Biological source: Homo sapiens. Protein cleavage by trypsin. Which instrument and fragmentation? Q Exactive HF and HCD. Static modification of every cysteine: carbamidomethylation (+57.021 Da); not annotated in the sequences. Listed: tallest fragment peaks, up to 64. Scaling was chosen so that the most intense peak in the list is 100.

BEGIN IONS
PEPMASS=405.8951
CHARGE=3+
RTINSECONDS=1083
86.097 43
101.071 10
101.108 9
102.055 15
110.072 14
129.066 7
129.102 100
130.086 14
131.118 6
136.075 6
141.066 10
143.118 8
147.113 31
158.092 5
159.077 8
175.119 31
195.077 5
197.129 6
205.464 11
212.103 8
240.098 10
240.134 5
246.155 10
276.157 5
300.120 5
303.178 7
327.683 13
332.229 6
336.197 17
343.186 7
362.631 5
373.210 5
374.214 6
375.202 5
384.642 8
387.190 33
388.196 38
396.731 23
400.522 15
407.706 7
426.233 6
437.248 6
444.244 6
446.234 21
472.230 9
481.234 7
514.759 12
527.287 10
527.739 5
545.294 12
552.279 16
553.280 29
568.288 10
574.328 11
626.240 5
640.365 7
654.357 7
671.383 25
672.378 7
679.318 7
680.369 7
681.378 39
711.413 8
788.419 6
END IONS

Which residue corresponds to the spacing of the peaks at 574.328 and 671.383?
The observed gap, 97.055, agrees with the residue mass of proline (P), 97.053.

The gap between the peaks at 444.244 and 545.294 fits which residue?
The residue matching the gap of 101.050 is threonine (T), residue mass 101.048.

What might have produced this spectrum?
1) KVDTTPNQGKK	secure

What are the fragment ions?
imm. Q (101.071); a1 (101.108); y1-H2O (129.102); y1-NH3 (130.086); y1 (147.113); y6-NH3(2+) (327.683); y3 (332.229); y6(2+) (336.197); b4-H2O (426.233); y8(2+) (437.248); b4 (444.244); b5-H2O (527.287); b5 (545.294); y5 (574.328); y6-NH3 (654.357); y6 (671.383)

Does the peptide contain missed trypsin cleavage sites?
n = 2; after K1 and K10.

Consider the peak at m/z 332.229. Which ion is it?
m/z 332.229 is labelled y3, which refers to the last 3 residues (GKK), charge 1+.

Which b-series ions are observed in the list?
b4 and b5.

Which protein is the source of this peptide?
Ribosome-binding protein 1 (RRBP1, Q9P2E9), residues 271 to 281.